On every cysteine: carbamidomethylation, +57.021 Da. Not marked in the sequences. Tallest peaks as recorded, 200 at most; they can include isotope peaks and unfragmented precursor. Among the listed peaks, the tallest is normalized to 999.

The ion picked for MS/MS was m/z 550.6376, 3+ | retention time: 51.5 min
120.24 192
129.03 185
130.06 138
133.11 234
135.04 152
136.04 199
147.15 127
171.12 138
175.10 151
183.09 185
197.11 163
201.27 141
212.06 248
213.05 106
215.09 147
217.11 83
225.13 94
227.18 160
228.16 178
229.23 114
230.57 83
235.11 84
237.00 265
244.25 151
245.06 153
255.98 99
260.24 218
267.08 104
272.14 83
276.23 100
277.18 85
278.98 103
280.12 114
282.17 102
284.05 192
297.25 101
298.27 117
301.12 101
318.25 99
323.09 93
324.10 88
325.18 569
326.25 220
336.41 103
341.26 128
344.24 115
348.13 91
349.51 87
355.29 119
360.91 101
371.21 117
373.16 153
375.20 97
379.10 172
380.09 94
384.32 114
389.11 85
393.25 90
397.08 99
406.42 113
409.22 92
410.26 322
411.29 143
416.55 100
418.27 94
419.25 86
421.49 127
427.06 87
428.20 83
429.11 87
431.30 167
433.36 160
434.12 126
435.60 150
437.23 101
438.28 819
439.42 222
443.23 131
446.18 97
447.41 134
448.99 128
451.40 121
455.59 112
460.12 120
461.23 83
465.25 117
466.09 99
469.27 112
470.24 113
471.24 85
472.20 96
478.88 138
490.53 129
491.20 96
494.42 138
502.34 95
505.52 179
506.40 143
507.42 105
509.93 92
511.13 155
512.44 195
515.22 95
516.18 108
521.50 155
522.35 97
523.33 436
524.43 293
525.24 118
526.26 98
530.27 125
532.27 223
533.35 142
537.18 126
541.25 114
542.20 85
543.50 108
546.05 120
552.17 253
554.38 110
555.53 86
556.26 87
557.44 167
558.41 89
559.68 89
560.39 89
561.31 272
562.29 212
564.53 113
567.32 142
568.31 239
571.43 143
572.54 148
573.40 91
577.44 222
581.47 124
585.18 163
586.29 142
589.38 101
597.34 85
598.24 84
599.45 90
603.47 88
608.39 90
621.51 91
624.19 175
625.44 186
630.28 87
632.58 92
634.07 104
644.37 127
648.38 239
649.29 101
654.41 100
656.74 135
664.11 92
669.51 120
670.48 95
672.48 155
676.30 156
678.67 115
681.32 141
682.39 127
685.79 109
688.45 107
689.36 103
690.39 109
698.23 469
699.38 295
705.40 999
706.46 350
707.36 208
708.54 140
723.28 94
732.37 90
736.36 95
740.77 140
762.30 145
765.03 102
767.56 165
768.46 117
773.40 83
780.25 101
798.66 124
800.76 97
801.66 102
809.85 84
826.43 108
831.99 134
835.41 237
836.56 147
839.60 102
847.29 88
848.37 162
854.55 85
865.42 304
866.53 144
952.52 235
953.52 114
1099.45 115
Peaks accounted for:
y1+	147.15
y2+	260.24
y5+	561.31
y6+	648.38
y7+	705.40
y8+	865.42
y8++	433.36
y9+	952.52
y10+	1099.45
b3+	325.18
b4+	438.28
b6+	698.23
a2+	183.09
a4+	410.26
a5+	523.33
b4+ isotope	439.42
y6+ isotope	649.29
y7+ isotope	706.46
y8+ isotope	866.53
y9+ isotope	953.52
Best candidate: IPNLIFSCGSTSLLK, probability 0.99
Mods: only the fixed ones | Chemical formula: C74H124N18O22S | Matched intensity: 22%

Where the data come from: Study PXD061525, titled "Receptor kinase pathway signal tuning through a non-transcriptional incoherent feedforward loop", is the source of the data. The sample was taken from Arabidopsis thaliana. The sample: treatment: CLE45 peptide; material: roots; dose: 20 nM; time: 3 h treatment; extract: anti-GFP immunoprecipitate, gel lane 15-250 kDa. The digestion used trypsin. The instrument was Orbitrap Fusion. Fragment masses are of low resolution, good to about 0.5 m/z.